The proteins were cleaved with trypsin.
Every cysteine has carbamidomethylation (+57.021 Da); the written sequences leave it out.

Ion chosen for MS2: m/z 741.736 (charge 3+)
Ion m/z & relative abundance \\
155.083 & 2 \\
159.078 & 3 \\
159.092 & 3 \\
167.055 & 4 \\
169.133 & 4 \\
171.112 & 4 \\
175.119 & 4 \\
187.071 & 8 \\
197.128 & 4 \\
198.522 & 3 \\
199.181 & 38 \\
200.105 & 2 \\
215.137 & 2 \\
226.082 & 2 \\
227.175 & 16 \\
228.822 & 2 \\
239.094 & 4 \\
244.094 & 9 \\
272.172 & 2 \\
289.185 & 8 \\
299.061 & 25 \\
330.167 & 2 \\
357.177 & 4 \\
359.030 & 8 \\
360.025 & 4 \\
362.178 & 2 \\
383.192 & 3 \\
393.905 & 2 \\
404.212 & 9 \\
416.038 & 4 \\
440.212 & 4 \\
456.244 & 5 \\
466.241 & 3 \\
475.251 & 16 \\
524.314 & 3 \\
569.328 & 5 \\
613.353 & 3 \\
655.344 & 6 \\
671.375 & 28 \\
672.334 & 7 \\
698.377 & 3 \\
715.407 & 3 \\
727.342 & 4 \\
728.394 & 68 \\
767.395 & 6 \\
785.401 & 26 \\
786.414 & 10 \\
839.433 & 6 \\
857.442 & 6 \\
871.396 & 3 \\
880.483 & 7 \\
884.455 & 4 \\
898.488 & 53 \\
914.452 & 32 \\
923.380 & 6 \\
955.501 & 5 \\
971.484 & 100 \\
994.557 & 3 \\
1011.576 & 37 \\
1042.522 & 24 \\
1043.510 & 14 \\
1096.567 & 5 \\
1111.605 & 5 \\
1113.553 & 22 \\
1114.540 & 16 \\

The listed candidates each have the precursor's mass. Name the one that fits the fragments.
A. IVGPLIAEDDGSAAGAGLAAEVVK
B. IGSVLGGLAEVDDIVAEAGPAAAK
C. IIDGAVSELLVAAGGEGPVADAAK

The answer is C.

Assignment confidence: very strong
Peak annotations: {"y11": 971.484, "y8": 728.394, "b9": 898.488, "a2": 199.181, "b10": 1011.576, "y10": 914.452, "y7": 671.375, "b8": 785.401, "y12": 1042.522, "y13": 1113.553, "y5": 475.251, "b2": 227.175, "y4": 404.212, "int DGA": 244.094, "int GE": 187.071, "y3": 289.185, "b9-H2O": 880.483, "b8-H2O": 767.395, "y9": 857.442, "y9-H2O": 839.433, "b6": 569.328, "int PV-CO": 169.133, "int AV": 171.112, "int IDGA": 357.177, "int PV": 197.128, "int EGPV": 383.192, "int GE-CO": 159.078, "int AAG": 200.105, "int GP": 155.083, "int SEL": 330.167}